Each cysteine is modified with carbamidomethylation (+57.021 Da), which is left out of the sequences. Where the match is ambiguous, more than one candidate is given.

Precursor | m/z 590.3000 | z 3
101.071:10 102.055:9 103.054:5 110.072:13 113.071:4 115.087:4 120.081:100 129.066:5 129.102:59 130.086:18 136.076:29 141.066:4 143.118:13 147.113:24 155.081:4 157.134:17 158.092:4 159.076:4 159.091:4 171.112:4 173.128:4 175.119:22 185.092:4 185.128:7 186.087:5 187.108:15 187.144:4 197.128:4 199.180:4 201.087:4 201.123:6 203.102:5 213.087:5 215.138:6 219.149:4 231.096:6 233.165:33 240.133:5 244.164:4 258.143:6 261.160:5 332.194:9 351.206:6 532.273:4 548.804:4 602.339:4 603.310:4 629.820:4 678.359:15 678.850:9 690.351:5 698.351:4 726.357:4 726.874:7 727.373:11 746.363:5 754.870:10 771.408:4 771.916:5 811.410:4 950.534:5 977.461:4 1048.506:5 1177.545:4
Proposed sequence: FLEETNRLYAAEGQK
Certainty: 99%
Modifications: none; Chemical formula: C78H121N21O26; Theoretical neutral mass: 1767.8792 Da; Mass error: -0.6 ppm; From protein: Cullin-4B (CUL4B, Q13620); Residues the ladder does not order: E4-Y9, A11-E12, G13-Q14
Interpreted peaks:
- 101.07: Q immonium
- 102.06: E immonium
- 120.08: F immonium
- 129.10: y1-H2O
- 130.09: y1-NH3
- 136.08: Y immonium
- 147.11: y1
- 158.09: int GQ-CO
- 186.09: int GQ
- 201.09: int AE
- 203.10: int ET-CO
- 213.09: int ET-H2O
- 231.10: int ET
- 233.17: a2
- 258.14: y2-NH3
- 261.16: b2
- 332.19: y3
- 532.27: y5
- 603.31: y6
- 690.35: y12++
- 746.36: y13-NH3++
- 754.87: y13++
- 811.41: y14++

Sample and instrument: The sample originates from Homo sapiens. Conditions of this sample: material: primary fibroblasts; treatment: untreated control; extract: cytoplasmic fraction; method: LC-MS/MS data-dependent, Q Exactive, label-free. Cleavage enzyme: trypsin. Fragmentation by HCD.